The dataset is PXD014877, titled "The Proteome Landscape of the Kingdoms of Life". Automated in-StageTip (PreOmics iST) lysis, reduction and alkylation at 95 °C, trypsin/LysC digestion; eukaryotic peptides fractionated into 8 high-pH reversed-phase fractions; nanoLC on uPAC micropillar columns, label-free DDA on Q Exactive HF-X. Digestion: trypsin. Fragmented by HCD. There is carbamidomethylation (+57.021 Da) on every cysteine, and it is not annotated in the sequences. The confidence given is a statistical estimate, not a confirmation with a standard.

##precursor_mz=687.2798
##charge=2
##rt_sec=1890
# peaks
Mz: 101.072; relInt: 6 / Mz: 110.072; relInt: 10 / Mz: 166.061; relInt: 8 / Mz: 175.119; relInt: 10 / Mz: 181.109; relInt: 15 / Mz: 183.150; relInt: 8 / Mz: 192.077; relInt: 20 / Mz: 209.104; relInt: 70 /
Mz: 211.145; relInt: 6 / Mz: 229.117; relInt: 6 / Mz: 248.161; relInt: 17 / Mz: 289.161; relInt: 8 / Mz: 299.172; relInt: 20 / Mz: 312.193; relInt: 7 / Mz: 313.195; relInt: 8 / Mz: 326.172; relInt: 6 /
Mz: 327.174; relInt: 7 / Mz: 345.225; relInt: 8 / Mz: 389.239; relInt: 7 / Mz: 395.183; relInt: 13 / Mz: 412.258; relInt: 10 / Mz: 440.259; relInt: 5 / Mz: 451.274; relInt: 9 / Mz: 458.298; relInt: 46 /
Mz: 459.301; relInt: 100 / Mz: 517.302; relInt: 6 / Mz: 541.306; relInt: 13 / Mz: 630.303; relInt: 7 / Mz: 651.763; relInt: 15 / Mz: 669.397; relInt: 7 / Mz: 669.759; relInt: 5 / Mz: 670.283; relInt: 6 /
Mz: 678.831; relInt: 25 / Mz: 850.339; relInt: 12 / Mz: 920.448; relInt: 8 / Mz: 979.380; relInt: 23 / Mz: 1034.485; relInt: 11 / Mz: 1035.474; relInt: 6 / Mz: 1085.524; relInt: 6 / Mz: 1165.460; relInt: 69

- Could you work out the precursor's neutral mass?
  1372.545 Da, i.e. (m/z − 1.00728) × 2.

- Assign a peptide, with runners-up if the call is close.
  1) AHWEEEECQR (secure, 99%)

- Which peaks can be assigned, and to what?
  [(101.07, "imm(Q)"), (110.07, "imm(H)"), (175.12, "y1"), (181.11, "a2"), (209.10, "b2"), (395.18, "b3"), (651.76, "y9++"), (850.34, "y6"), (979.38, "y7"), (1165.46, "y8")]

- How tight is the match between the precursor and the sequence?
  The m/z calculates to 687.2806, so the error is -1.1 ppm.

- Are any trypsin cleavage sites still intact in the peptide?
  No.

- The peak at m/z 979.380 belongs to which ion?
  Peak m/z 979.380 -> y7: the last 7 residues (EEEECQR), charge 1+.

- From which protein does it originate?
  Enolase-phosphatase E1 (ENOPH1, A0A1L1RQM2, Gallus gallus), residues 92 to 101.